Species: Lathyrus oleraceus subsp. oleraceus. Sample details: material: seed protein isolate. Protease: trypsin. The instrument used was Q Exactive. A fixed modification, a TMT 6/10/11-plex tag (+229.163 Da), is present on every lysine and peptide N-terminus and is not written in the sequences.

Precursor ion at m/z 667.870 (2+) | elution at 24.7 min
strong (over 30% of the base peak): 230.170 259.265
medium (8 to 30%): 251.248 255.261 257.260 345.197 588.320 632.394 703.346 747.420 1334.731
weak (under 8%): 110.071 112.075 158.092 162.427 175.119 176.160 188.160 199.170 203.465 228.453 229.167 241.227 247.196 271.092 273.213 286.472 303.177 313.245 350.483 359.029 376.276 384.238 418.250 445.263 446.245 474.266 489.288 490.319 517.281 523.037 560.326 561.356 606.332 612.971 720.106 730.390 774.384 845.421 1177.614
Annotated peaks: 230.170 [cleaved tag], 345.197 [b1], 376.276 [y1], 418.250 [a2], 446.245 [b2], 489.288 [a3], 490.319 [y2], 517.281 [b3], 560.326 [a4], 561.356 [y3], 588.320 [b4], 632.394 [y4], 703.346 [b5], 730.390 [y5-NH3], 747.420 [y5], 774.384 [b6], 845.421 [b7], 1334.731 [prec]
Top hit: DTAADAANK - 99%
Modifications: only the fixed ones
Formula: C50[13C]8H97N13[15N]2O20
Share of listed intensity explained: 45%
Bonds covered: 8 of 8
Protein's organism: Pisum sativum
Residues whose order the peaks leave open: none